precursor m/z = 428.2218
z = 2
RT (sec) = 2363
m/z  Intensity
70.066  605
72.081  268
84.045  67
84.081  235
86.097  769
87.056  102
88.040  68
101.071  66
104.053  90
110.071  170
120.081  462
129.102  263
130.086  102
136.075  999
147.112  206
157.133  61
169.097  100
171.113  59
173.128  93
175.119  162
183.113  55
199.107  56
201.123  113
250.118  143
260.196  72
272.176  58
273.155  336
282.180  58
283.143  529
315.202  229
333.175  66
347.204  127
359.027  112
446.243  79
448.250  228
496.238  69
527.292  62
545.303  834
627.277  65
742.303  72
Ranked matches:
1. YFPTTAR (confidence 0.98)
Mods: none
Chemical formula: C40H58N10O11
Theoretical neutral mass: 854.4287 Da
Mass error: +0.5 ppm
Explained intensity: 54%
Backbone bonds with an ion: 4 of 6
Source protein: Electrogenic sodium bicarbonate cotransporter 1 (Slc4a4, O88343)
Protein positions: 718-724
Protein's organism: Mus musculus
Observed mass: 854.429 Da
Order taken from the database: Y1-F2, T5-A6
Identified fragments: immonium P 70.066, immonium F 120.081, immonium Y 136.075, internal PT-CO 171.113, y1+ 175.119, internal PT 199.107, y5++ 273.155, a2+ 283.143, y3+ 347.204, y4+ 448.250, y5-H2O+ 527.292, y5+ 545.303
Another precursor seems to contribute: LDMYGEK, 2+, precursor 428.20. Ions: y1+ 147.112, y3+ 333.175, y4+ 496.238, y5+ 627.277, y6+ 742.303

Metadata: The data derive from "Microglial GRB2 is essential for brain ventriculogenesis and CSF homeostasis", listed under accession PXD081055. This sample is of Mus musculus origin. Sample details: material: whole brain; genotype: microglia-specific Grb2 knockout (Cx3cr1-Cre Grb2 fl/fl); health: hydrocephalus. The sample was digested using trypsin. Fragmentation: HCD; instrument: Q Exactive Plus.